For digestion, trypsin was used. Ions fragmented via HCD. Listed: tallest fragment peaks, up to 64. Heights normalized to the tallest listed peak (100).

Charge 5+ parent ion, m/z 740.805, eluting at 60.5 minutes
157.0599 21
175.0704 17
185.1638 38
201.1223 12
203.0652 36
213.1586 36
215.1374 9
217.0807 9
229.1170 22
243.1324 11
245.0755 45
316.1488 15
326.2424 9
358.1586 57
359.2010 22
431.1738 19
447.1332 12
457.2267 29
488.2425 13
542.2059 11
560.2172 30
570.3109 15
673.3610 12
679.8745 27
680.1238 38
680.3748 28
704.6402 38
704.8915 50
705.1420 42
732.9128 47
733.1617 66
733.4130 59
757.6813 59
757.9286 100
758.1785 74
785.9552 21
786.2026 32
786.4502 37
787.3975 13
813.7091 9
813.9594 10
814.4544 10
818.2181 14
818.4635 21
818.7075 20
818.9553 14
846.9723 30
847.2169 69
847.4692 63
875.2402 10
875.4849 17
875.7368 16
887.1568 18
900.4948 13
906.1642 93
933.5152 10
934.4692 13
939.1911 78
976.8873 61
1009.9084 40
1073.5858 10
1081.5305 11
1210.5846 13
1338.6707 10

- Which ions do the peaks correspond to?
  359.2010 [y3] | 488.2425 [y4] | 673.3610 [y6] | 787.3975 [y7] | 934.4692 [y8] | 1081.5305 [y9] | 1210.5846 [y10] | 1338.6707 [y11] | 887.1568 [y23+++] | 906.1642 [y24+++] | 939.1911 [y25+++] | 976.8873 [y26+++] | 203.0652 [b2] | 316.1488 [b3] | 431.1738 [b4] | 560.2172 [b5] | 542.2059 [b5-H2O] | 175.0704 [a2] | 326.2424 [internal IVL] | 358.1586 [internal IDE] | 457.2267 [internal DEIV]

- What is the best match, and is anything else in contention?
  {"SDIDEIVLVGGSTRIPKIQQLVKEFFNGKEPSR": "confident, 99%"}